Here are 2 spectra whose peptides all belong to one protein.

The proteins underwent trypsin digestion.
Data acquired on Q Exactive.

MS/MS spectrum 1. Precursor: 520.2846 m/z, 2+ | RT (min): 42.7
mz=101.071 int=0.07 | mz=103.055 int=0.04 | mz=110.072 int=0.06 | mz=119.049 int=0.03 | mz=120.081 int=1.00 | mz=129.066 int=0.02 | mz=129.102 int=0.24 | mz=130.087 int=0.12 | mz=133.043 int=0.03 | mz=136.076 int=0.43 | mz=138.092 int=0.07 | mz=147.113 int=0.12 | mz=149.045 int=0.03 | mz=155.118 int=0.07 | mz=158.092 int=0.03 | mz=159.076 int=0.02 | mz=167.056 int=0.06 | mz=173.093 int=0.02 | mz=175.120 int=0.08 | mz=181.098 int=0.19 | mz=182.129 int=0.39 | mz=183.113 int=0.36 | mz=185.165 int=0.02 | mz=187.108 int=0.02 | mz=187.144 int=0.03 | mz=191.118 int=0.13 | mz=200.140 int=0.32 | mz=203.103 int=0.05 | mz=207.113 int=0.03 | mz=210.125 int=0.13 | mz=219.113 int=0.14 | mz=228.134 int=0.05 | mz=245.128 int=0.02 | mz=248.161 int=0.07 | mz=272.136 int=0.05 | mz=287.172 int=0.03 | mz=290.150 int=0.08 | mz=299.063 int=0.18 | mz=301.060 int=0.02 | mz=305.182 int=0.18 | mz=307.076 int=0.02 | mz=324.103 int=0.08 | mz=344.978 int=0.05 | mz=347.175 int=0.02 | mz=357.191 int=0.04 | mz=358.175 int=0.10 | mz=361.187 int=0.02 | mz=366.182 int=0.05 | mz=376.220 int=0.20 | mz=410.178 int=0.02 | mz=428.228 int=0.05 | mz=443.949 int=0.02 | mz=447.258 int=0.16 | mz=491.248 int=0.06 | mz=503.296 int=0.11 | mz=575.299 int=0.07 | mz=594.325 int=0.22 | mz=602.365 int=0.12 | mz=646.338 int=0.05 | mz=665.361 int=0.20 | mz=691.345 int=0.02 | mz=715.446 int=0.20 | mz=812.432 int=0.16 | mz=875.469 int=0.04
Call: QVFAFAAGTK
How sure: secure, 99%
Fragment matches: 147.113: y1 +K; 248.161: y2 +T; 305.182: y3 +G; 376.220: y4 +A; 447.258: y5 +A; 594.325: y6 +F; 665.361: y7 +A; 812.432: y8 +F; 228.134: b2 +QV; 129.102: y1-H2O; 130.087: y1-NH3; 287.172: y3-H2O; 210.125: b2-H2O; 357.191: b3-H2O; 358.175: b3-NH3; 428.228: b4-H2O; 575.299: b5-H2O; 646.338: b6-H2O; 101.071: a1; 200.140: a2; 129.066: int(AG); 159.076: int(GT); 191.118: int(FA-CO); 219.113: int(FA); 290.150: int(AFA); 347.175: int(FAAG); 361.187: int(AFAA); 366.182: int(FAF); 120.081: imm(F)

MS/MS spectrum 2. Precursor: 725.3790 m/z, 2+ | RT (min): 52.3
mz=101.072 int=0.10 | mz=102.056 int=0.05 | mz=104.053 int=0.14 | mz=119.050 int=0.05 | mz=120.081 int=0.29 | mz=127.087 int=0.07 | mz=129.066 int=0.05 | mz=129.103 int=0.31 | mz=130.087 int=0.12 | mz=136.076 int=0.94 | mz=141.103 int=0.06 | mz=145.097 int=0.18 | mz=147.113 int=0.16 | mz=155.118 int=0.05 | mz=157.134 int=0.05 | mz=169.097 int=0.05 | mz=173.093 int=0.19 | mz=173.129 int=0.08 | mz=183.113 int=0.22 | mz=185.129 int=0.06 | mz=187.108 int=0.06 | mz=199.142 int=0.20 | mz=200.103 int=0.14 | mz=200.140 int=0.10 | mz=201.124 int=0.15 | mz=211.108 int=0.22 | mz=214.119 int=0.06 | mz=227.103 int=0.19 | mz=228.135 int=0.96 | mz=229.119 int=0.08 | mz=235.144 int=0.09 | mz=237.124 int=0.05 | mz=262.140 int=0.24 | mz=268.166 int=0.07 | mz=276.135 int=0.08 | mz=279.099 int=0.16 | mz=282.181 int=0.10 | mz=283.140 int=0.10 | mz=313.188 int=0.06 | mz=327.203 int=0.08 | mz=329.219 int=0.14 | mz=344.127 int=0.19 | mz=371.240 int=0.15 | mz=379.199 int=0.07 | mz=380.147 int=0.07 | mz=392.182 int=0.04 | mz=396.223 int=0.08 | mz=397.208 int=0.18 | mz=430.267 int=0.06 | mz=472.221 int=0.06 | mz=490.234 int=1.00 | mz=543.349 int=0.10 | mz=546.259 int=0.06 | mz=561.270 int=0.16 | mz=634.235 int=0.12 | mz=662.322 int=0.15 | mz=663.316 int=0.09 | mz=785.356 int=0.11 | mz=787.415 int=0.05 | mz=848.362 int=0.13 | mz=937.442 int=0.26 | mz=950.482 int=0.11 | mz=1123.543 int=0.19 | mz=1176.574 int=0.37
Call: LNVSVFQTAPMDK
How sure: secure, 99%
Fragment matches: 147.113: y1 +K; 262.140: y2 +D; 490.234: y4 +PM; 561.270: y5 +A; 662.322: y6 +T; 937.442: y8 +FQ; 1123.543: y10 +SV; 228.135: b2 +LN; 327.203: b3 +V; 129.103: y1-H2O; 130.087: y1-NH3; 472.221: y4-H2O; 211.108: b2-NH3; 396.223: b4-H2O; 397.208: b4-NH3; 200.140: a2; 141.103: int(AP-CO); 145.097: int(TA-CO); 169.097: int(AP); 173.093: int(TA); 187.108: int(VS); 214.119: int(NV); 276.135: int(FQ); 344.127: int(PMD); 101.072: imm(Q); 104.053: imm(M); 120.081: imm(F)

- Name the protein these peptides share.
  Butyryl-CoA:acetate CoA-transferase (HMPREF9195_00256, A0AA87TFH0, Treponema medium).

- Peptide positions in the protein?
  LNVSVFQTAPMDK (117-129), QVFAFAAGTK (272-281).

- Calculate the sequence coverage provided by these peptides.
  23 of its 448 residues (5%).